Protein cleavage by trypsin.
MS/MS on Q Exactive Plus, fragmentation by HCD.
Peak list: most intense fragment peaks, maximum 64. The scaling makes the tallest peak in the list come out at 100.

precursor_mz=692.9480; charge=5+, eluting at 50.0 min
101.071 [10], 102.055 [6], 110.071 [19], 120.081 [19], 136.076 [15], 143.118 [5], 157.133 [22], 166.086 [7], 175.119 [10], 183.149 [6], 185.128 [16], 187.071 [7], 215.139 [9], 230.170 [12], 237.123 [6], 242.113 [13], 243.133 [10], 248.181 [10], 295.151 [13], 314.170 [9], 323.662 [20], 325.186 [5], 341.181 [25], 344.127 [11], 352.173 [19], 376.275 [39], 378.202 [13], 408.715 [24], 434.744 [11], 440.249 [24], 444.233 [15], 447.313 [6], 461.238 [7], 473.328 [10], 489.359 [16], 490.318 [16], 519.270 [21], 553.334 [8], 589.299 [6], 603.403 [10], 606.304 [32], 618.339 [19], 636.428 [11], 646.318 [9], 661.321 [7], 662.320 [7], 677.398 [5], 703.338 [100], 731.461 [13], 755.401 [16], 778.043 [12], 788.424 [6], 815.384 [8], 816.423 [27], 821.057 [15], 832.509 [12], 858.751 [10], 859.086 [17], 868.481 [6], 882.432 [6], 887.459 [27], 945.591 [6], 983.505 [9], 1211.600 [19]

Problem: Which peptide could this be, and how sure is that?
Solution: (+229.16)-AC(+57.02)AGGGLALEALDHLQEGEQPMDLHVAC(+57.02)LR
Confidence in the match: 0.99

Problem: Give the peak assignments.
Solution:
101.071  imm Q
102.055  imm E
110.071  imm H
157.133  internal-LA-CO
175.119  y1
185.128  internal-LA
187.071  internal-EG
215.139  internal-LE-CO
230.170  cleaved tag
243.133  internal-LE
314.170  internal-ALE
344.127  internal-PMD
378.202  y6(2+)
434.744  y7(2+)
461.238  b2
519.270  y4
589.299  b4
606.304  y10(2+)
618.339  y5
646.318  b5
661.321  y11-H2O(2+)
703.338  b6
755.401  y6
778.043  y20(3+)
788.424  a7
816.423  b7
821.057  y21(3+)
858.751  y22(3+)
859.086  y22(3+) isotope
868.481  y7
882.432  y23(3+)
887.459  b8
983.505  y8
1211.600  y10

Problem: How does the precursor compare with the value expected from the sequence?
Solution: The m/z should be 692.9453 in theory, so the error is +3.9 ppm.

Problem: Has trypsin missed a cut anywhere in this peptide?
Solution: No missed sites.